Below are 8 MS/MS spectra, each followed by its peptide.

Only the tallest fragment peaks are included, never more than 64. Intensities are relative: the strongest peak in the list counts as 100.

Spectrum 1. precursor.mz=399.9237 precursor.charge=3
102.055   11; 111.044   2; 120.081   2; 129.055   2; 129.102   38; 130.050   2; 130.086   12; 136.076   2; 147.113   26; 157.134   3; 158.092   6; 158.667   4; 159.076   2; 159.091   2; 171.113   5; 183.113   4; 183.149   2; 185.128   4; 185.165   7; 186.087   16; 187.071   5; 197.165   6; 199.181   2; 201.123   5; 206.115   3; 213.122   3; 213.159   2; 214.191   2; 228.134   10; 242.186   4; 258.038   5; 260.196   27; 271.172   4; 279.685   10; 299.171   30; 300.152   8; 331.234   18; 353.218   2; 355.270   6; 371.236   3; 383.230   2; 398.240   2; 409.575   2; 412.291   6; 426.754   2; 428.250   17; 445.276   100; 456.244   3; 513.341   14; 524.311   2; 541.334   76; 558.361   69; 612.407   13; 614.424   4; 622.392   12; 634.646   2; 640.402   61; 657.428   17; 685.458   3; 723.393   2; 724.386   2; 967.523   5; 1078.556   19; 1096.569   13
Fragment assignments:
  129.102 y1-H2O
  130.086 y1-NH3
  147.113 y1
  157.134 internal-LA-CO
  158.092 internal-AN-CO
  171.113 internal-AV
  185.128 internal-LA
  185.165 internal-VL-CO
  186.087 internal-AN
  213.159 internal-VL
  228.134 internal-NL
  242.186 y2-H2O
  260.196 y2
  271.172 y5-NH3++
  279.685 y5++
  299.171 internal-IAN
  353.218 b4-H2O
  398.240 internal-VIAN
  428.250 y4-NH3
  445.276 y4
  513.341 a6
  541.334 b6
  558.361 y5
  612.407 a7
  622.392 b7-H2O
  640.402 b7
  657.428 y6
ID: SVLAAVVIANLK [very likely, 95%]
Formula: C55H100N14O15
Error: +0.0 ppm
Protein match: Pendrin (SLC26A4, O43511)

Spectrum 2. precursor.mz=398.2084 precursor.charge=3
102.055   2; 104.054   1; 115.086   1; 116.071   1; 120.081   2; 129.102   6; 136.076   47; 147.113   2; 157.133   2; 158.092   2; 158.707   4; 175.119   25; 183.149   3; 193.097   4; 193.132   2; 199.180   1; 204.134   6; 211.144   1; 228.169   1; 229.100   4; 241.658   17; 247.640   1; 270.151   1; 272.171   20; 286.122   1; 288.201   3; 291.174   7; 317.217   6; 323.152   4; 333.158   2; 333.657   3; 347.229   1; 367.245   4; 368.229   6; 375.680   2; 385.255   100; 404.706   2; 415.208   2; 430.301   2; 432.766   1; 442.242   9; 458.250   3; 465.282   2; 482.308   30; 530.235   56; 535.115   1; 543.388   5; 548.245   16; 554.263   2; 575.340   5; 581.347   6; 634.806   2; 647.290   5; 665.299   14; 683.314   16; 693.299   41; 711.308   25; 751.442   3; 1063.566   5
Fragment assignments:
  102.055 a1
  120.081 Imm-F
  136.076 Imm-Y
  158.092 y1-NH3
  175.119 y1
  183.149 internal-PL-CO
  193.132 y3++
  211.144 internal-PL
  241.658 y4++
  288.201 y2
  367.245 y3-H2O
  368.229 y3-NH3
  385.255 y3
  415.208 b3-H2O
  465.282 y4-NH3
  482.308 y4
  530.235 b4-H2O
  548.245 b4
  683.314 a5
  693.299 b5-H2O
  711.308 b5
  1063.566 y8
ID: EFRDYPPLR [near certain, 99%]
Formula: C55H81N15O15
Error: -0.2 ppm
Protein match: Very-long-chain enoyl-CoA reductase (TECR, Q9NZ01)

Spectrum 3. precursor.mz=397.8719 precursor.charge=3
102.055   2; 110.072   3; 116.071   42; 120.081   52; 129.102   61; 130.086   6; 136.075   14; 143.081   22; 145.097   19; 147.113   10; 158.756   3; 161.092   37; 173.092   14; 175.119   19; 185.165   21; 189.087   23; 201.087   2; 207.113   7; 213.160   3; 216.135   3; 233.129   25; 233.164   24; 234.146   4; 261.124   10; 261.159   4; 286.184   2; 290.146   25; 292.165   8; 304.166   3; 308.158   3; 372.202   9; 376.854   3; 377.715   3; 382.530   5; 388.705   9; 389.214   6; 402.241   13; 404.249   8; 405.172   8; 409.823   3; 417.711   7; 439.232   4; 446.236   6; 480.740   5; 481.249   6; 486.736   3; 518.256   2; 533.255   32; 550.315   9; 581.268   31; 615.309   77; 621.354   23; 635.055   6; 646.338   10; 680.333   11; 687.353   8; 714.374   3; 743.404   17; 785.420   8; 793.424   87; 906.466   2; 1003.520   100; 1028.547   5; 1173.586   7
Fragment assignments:
  136.075 Imm-Y
  161.092 a2
  175.119 y1
  189.087 b2
  290.146 y2
  308.158 y5++
  372.202 y6++
  405.172 y3
  518.256 y4
  615.309 y5
  743.404 y6
  906.466 y7
  1003.520 y8
ID: STPYKPIDDR [near certain, 99%]
Formula: C52H82N14O18
Error: +0.6 ppm
Protein match: ATPase family gene 2 protein homolog A (AFG2A, Q8NB90)

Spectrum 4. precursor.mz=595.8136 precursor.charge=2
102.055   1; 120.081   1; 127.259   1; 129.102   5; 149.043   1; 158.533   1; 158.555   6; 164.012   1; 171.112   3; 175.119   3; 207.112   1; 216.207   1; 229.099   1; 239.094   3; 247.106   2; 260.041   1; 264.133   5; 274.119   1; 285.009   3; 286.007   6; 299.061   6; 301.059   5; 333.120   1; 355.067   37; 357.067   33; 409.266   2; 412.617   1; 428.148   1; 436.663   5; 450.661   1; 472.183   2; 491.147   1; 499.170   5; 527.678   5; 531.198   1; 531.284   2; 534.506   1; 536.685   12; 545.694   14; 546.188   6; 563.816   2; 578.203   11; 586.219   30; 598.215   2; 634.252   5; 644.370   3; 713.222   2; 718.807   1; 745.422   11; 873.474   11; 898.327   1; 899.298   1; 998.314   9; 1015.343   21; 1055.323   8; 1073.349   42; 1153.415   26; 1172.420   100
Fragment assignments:
  171.112 b2
  175.119 y1
  531.284 y4
  563.816 precursor-CH4SO++
  644.370 y5
  745.422 y6
  873.474 y8
ID: IGM(ox)GATLDIQR [very likely, 90%]
Formula: C49H87N15O17S
Error: +0.1 ppm
Protein match: Ubiquitin-associated domain-containing protein 2 (UBAC2, Q8NBM4)

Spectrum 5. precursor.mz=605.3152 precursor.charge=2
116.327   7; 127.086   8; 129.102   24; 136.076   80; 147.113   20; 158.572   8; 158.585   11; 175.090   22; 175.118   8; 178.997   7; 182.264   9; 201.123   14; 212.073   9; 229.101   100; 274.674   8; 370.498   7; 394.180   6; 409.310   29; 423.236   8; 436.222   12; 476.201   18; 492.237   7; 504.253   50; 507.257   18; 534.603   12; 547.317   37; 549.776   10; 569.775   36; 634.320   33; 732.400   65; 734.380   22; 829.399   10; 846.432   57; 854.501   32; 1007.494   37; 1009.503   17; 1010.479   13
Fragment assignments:
  136.076 Imm-Y
  175.118 y1
  201.123 b2
  547.317 y5
  732.400 y7
  846.432 y8
  1009.503 y9
ID: LSYNGQSSVVR [near certain, 99%]
Formula: C51H84N16O18
Error: +0.7 ppm
Protein match: Pseudouridylate synthase RPUSD2 (RPUSD2, Q8IZ73)

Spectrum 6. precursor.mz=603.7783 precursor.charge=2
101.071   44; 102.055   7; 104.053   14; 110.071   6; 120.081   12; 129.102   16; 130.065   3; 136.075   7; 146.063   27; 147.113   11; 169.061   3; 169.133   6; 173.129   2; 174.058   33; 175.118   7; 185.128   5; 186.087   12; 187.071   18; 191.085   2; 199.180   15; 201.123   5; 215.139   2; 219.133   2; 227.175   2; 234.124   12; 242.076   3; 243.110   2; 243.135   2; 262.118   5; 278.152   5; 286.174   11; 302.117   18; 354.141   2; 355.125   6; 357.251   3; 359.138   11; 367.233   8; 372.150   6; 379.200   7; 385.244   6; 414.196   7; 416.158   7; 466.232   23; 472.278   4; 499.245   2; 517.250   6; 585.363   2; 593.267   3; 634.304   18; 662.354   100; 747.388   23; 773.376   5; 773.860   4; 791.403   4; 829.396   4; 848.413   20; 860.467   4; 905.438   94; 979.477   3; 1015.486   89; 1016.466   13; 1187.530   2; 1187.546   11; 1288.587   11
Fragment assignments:
  101.071 Imm-Q
  102.055 Imm-E
  104.053 Imm-M
  129.102 y1-H2O
  146.063 a1
  147.113 y1
  169.061 internal-GE-H2O
  174.058 b1
  186.087 internal-QG
  187.071 internal-GE
  243.110 internal-QGG
  278.152 y2
  302.117 b2
  359.138 b3
  372.150 internal-QGGE
  379.200 y3
  416.158 b4
  466.232 y4
  517.250 y10++
  662.354 y6
  848.413 y8
  905.438 y9
  1015.486 y10-H2O
  1016.466 y10-NH3
ID: (ac)-MQGGEPVSTMK [near certain, 99%]
Formula: C49H83N13O18S2
Error: +0.0 ppm
Protein match: Oxysterol-binding protein-related protein 11 (OSBPL11, Q9BXB4)

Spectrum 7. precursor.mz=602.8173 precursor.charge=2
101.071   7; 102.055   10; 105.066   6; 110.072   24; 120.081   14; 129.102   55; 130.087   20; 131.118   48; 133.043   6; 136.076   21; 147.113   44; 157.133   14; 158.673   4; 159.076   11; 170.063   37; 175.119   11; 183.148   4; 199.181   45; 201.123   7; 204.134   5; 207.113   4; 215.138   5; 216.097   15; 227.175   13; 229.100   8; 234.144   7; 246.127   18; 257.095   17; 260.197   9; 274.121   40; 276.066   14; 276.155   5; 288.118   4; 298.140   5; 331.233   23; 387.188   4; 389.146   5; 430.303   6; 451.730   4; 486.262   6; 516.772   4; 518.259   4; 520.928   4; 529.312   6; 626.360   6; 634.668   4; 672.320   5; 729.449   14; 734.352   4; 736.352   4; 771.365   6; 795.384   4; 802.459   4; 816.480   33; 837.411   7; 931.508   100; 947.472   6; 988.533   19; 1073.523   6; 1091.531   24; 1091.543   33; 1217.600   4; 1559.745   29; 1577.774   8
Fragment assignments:
  102.055 Imm-E
  129.102 y1-H2O
  130.087 y1-NH3
  133.043 Imm-C(cam)
  147.113 y1
  246.127 a2
  260.197 y2
  274.121 b2
  331.233 y3
  387.188 internal-SGEL
  389.146 b3
  430.303 y4
  729.449 y7
  816.480 y8
  931.508 y9
  1073.523 y10-H2O
  1091.543 y10
ID: LC(cam)DSGELVAIK [near certain, 99%]
Formula: C51H89N13O18S
Error: +2.6 ppm
Protein match: Glycogen synthase kinase-3 beta (GSK3B, P49841)

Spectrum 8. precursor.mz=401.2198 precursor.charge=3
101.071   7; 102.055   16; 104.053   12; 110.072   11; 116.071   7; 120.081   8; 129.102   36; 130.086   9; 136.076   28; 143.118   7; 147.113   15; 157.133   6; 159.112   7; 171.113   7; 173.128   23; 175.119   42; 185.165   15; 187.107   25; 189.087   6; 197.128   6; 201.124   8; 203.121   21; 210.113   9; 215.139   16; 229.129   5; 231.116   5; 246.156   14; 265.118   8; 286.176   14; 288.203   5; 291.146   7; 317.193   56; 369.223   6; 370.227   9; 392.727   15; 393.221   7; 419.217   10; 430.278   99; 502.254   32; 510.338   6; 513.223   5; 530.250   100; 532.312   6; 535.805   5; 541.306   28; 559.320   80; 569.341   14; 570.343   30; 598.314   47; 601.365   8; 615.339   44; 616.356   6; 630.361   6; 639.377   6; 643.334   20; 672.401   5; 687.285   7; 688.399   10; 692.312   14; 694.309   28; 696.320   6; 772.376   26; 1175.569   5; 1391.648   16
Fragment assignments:
  101.071 Imm-Q
  102.055 Imm-E
  104.053 Imm-M
  175.119 y1
  229.129 y2-NH3
  246.156 y2
  317.193 y3
  430.278 y4
  502.254 a4
  513.223 b4-NH3
  530.250 b4
  535.805 y9++
  541.306 y5-H2O
  559.320 y5
  615.339 a5
  643.334 b5
  672.401 y6
  772.376 b6
ID: MRNQLELAAR [near certain, 99%]
Formula: C49H88N18O15S
Error: -1.8 ppm
Protein match: Mitochondrial inner membrane protein OXA1L (OXA1L, Q15070)

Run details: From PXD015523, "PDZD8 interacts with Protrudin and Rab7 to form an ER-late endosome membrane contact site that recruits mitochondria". This sample is of Homo sapiens origin. Experimental condition: strain: HCT116; material: cells; treatment: DSP crosslinking; extract: immunoprecipitation, on-bead tryptic digest. Enzyme: trypsin. Analysis was carried out on Q Exactive Plus. The software merged each recognised isotope cluster into one peak at charge 1.